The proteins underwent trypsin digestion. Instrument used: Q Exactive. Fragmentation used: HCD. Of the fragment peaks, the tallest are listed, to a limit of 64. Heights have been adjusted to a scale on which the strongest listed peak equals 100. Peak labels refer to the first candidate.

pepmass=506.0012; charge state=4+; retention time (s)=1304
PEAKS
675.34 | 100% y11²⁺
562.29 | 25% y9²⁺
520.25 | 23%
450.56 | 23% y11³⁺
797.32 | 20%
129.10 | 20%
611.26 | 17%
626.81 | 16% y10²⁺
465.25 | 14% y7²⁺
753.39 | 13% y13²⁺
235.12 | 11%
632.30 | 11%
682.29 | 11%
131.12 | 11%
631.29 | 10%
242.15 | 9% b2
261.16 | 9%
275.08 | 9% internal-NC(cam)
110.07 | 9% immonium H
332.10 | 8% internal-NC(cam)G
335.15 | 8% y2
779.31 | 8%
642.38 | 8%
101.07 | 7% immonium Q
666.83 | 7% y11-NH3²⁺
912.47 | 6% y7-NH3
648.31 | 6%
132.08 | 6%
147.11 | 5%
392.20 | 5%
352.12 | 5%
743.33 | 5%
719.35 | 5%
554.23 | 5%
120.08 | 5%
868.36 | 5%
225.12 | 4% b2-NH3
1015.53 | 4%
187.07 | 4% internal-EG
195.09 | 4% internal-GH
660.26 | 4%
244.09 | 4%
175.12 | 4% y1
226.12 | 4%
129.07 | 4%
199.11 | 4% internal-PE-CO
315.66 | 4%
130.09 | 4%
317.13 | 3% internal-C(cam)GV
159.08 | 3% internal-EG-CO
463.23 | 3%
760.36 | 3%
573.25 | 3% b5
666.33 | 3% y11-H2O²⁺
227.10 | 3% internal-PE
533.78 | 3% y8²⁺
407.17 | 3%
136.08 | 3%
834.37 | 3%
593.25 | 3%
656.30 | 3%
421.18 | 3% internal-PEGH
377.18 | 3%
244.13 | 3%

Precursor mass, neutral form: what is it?
Evaluating 4 × (m/z − 1.00728) gives 2019.976 Da.

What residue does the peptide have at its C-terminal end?
Arginine [R].

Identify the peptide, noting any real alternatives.
LQNC(cam)GVPEGHPVRLEC(cam)R
Reliability: 99%
Likely interfering peptide: HPGDFGADAQGAMNK (3+, m/z 505.89): 147.11: y1, 235.12: b2, 261.16: y2, 392.20: y3, 407.17: b4, 463.23: y4, 520.25: y5, 554.23: b5, 611.26: b6, 648.31: y6, 682.29: b7, 719.35: y7, 797.32: b8, 834.37: y8, 868.36: b9